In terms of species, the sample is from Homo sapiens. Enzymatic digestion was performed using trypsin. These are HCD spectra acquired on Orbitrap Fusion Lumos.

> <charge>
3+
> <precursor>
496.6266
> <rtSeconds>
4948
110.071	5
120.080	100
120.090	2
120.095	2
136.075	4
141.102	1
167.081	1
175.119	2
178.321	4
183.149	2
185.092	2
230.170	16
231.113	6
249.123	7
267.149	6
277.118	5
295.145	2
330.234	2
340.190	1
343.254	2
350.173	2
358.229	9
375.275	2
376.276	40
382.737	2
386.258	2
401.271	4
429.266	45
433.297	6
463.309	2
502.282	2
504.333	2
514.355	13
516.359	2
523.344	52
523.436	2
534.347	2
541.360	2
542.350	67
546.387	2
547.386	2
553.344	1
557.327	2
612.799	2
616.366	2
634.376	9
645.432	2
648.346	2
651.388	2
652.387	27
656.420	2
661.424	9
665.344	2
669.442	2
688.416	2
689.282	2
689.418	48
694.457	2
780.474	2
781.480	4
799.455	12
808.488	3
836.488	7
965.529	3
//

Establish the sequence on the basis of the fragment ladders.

Precursor at m/z 496.6266 and 3+, hence neutral mass 1486.858 Da.

y series, reading in from the C-terminus, initial value water plus a proton (19.018):
y1 376.276: +357.258 = K(+229.16)
y2 523.344: +147.068 = F
y3 652.387: +129.043 = E
y4 799.455: +147.068 = F
End of the y ladder to MH+: 688.41 = unidentified residues

The b series is read from the N-terminus and starts from a proton (1.007):
b ion 358.229: +357.222 = possibly Q, or A + G, after taking off the terminal +229.16
b ion 429.266: +71.037 = A
b ion 542.350: +113.084 = L/I
b ion 689.418: +147.068 = F
b ion 836.488: +147.070 = F
b ion 965.529: +129.041 = E
Going from the last b ion to the whole peptide (MH+ minus water): 504.33 = possibly F + K(+229.16)

Partial sequence: [gap 357.222]ALFFEFK(tmt). I and L are not distinguished.

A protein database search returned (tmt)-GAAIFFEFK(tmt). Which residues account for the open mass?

The gap of 357.222 is (tmt)-GA, calculated 357.222.
The whole peptide comes to 1486.859 Da, against 1486.858 measured.

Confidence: 99%
What each peak is:
120.08  Imm-F
230.17  tag ion
249.12  int. FE-CO
267.15  int. FF-CO
277.12  int. FE
295.15  int. FF
330.23  a2
358.23  b2
376.28  y1
401.27  a3
429.27  b3
514.36  a4
523.34  y2
542.35  b4
634.38  y3-H2O
652.39  y3
661.42  a5
689.42  b5
799.46  y4
808.49  a6
836.49  b6
965.53  b7